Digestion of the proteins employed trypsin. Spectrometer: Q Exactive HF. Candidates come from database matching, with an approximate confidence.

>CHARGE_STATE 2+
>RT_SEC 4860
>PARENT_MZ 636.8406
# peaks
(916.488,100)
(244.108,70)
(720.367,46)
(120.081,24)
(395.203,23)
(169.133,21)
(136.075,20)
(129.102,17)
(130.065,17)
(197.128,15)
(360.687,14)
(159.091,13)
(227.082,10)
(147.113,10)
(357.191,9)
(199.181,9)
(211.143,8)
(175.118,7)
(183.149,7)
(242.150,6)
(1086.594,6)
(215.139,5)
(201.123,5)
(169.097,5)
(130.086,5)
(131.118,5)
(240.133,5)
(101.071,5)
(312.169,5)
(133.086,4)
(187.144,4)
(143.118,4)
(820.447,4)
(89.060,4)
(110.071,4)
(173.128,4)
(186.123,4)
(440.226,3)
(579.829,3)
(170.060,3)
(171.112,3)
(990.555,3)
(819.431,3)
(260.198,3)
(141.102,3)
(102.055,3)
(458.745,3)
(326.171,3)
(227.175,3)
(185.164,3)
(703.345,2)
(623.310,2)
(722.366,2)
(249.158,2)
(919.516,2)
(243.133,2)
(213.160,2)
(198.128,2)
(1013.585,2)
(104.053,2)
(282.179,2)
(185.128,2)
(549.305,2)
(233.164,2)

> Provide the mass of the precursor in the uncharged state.
1271.667 Da = 2 × (m/z − 1.00728).

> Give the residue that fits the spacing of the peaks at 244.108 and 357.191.
A residue mass of 113.084, that of leucine or isoleucine (L/I), matches the observed gap of 113.083.

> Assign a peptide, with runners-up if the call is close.
WGIPVPLDGYR (confidence 99%)

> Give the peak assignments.
916.488 y(8); 244.108 b(2); 720.367 y(6); 395.203 y(3); 169.133 int. PV-28; 136.075 Y immonium; 197.128 int. PV; 360.687 y(6)^2; 159.091 W immonium; 357.191 b(3); 211.143 int. IP; 175.118 y(1); 183.149 int. IP-28; 1086.594 y(10); 143.118 int. GI-28; 171.112 int. GI; 819.431 y(7); 458.745 y(8)^2; 326.171 int. PLD; 703.345 y(6)-17; 623.310 y(5)

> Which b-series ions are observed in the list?
b2 and b3.

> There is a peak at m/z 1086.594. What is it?
m/z 1086.594 is y(10): the last 10 residues (GIPVPLDGYR), charge 1+.

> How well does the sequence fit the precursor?
+0.3 ppm, based on a calculated m/z of 636.8404.

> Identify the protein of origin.
Methionine--tRNA ligase, cytoplasmic (100118578, A0A7M7LKN2), residues 498 to 508.